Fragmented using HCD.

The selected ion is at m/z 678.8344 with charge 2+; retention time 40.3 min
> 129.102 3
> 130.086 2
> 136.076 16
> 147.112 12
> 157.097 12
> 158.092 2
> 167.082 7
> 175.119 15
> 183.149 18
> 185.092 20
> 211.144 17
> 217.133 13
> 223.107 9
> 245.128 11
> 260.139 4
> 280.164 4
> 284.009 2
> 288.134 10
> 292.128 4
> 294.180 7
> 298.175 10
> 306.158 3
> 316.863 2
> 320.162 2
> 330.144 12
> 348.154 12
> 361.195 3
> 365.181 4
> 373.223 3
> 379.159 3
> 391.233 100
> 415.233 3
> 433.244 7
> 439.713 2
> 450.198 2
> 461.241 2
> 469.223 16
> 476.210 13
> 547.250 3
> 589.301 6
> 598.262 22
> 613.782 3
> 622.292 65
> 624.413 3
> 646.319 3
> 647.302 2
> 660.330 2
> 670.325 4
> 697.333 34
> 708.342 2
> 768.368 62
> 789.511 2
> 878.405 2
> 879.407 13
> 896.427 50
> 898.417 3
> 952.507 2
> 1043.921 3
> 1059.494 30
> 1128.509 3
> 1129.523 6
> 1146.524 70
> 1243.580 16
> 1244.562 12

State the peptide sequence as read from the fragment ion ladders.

Precursor record: m/z 678.8344 | charge 2+ | neutral mass 1355.654 Da.

For the y series, read from the C-terminus and start from water plus a proton (19.018):
y1 175.119: +156.101 = R
y2 306.158: +131.039 = M
y3 469.223: +163.065 = Y
y4 598.262: +129.039 = E
y5 697.333: +99.071 = V
y6 768.368: +71.035 = A
y7 896.427: +128.059 = Q
y8 1059.494: +163.067 = Y
y9 1146.524: +87.030 = S
y10 1243.580: +97.056 = P
The last y ion falls 113.08 short of MH+, which corresponds to L/I

Beginning at a proton (1.007), read the b ions from the N-terminus:
b2 211.144: +210.137 = maybe L/I + P; order not shown
b3 298.175: +87.031 = S
b4 461.241: +163.066 = Y
b5 589.301: +128.060 = Q
b6 660.330: +71.029 = A

With a calculated mass of 1355.654 Da, LPSYQAVEYMR is the matched peptide. Caveat: nothing in these steps tells L from I.

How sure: 99%
Peaks accounted for: 175.119 = y1, 306.158 = y2, 469.223 = y3, 598.262 = y4, 697.333 = y5, 768.368 = y6, 896.427 = y7, 1059.494 = y8, 1146.524 = y9, 1243.580 = y10, 622.292 = y10^2, 211.144 = b2, 298.175 = b3, 461.241 = b4, 589.301 = b5, 660.330 = b6, 158.092 = y1-NH3, 878.405 = y7-H2O, 879.407 = y7-NH3, 439.713 = y7-H2O^2, 1128.509 = y9-H2O, 613.782 = y10-NH3^2, 280.164 = b3-H2O, 183.149 = a2, 433.244 = a4, 670.325 = precursor-NH3^2, 157.097 = PS-CO internal, 167.082 = PS-H2O internal, 185.092 = PS internal, 292.128 = YQ internal, 330.144 = PSY-H2O internal, 348.154 = PSY internal, 379.159 = SYQ internal, 450.198 = SYQA internal, 476.210 = PSYQ internal, 547.250 = PSYQA internal, 646.319 = PSYQAV internal, 136.076 = immonium Y